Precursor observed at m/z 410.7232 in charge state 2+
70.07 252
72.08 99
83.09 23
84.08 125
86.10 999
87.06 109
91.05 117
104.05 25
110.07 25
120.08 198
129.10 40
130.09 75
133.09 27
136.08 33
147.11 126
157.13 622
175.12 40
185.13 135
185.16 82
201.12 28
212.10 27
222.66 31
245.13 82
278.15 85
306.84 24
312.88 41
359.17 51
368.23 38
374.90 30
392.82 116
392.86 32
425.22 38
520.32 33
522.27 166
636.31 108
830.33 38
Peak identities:
m/z 147.11: y1 +K
m/z 278.15: y2 +M
m/z 425.22: y3 +F
m/z 522.27: y4 +P
m/z 636.31: y5 +N
m/z 185.13: b2 +AL
m/z 129.10: y1-H2O
m/z 130.09: y1-NH3
m/z 157.13: a2
m/z 212.10: internal NP
m/z 245.13: internal PF
m/z 359.17: internal NPF
m/z 70.07: imm(P)
m/z 84.08: imm(K-NH3)
m/z 86.10: imm(L/I)
m/z 87.06: imm(N)
m/z 104.05: imm(M)
m/z 120.08: imm(F)
Match: ALNPFMK
ID confidence: firm, 99%
Mods: none
Calculated mass: 819.4313 Da
Intensity explained: 79%
Bonds covered: 5 of 6
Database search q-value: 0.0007
Source protein: Protein SSD1 (SSD1, P24276)
Organism: Saccharomyces cerevisiae
Measured neutral mass: 819.432 Da
Order not fixed by the main ion series: A1-L2

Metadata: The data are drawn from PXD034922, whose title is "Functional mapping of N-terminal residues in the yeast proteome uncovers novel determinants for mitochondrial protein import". Sample: Saccharomyces cerevisiae. Conditions of this sample: strain: BY4741; material: cells; genotype: ARD1-protein A tagged; treatment: bait Ard1p (NatA); extract: IgG affinity purification of translating ribosomes (sel-TRAP). Cleaved with trypsin. Precursors were fragmented using HCD; instrument: Q Exactive.